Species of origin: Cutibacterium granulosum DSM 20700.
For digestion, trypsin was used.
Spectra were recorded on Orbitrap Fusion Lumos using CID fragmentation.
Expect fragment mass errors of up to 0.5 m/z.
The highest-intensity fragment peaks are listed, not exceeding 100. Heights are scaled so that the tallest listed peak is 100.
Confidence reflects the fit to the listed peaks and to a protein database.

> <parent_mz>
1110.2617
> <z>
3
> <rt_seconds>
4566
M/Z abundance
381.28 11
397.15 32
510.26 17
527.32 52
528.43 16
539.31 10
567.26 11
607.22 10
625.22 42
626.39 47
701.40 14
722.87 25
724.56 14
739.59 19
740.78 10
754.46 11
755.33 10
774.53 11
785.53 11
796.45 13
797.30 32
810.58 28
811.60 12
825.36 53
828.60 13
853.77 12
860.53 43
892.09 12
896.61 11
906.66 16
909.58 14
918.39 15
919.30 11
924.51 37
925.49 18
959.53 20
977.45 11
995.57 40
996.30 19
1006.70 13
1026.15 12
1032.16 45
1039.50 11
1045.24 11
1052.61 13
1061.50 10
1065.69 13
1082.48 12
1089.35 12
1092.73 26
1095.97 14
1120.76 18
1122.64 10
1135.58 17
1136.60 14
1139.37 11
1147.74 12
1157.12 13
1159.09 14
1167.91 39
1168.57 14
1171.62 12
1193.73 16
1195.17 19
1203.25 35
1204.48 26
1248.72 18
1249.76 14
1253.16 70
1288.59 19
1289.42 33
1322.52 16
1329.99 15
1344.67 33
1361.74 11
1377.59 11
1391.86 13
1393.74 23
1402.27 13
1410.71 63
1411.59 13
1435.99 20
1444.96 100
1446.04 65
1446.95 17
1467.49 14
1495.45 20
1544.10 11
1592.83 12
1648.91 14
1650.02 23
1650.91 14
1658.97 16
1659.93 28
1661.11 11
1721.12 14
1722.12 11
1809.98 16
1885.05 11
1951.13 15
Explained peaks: 527.32 -> y5, 626.39 -> y6, 739.59 -> y7, 810.58 -> y8, 1147.74 -> y11, 1444.96 -> y14, 722.87 -> y14(2+), 1648.91 -> y16, 860.53 -> y17(2+), 1032.16 -> y20(2+), 1139.37 -> y22(2+), 1167.91 -> y23(2+), 1203.25 -> y24(2+), 1253.16 -> y25(2+), 1288.59 -> y26(2+), 1410.71 -> y28(2+), 1495.45 -> y30(2+), 397.15 -> b4, 625.22 -> b6, 754.46 -> b7, 825.36 -> b8, 924.51 -> b9, 995.57 -> b10, 1052.61 -> b11, 1885.05 -> b19, 607.22 -> b6-H2O, 977.45 -> b10-H2O, 1135.58 -> b12-H2O, 1361.74 -> b14-H2O, 528.43 -> y5 isotope, 740.78 -> y7 isotope, 811.60 -> y8 isotope, 925.49 -> b9 isotope, 1136.60 -> b12-H2O isotope, 1446.04 -> y14 isotope
Peptide: PIEGIDEAVAGTILTEAGFPAEEHAAIVPAIVK (confidence 99%)
Modifications: none
Monoisotopic mass: 3327.7602 Da
Mass error: +0.9 ppm
Bond coverage: 18 of 32
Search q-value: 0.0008
From protein: Succinate--CoA ligase [ADP-forming] subunit beta (sucC, U1FB21)
Organism: Cutibacterium granulosum
Observed mass: 3327.763 Da
Specificity: one end was not made by the enzyme
Residues the ladder does not order: P1-E3, T12-I13, L14-E16, G18-F19, P20-E22, E23-A25, P29-K33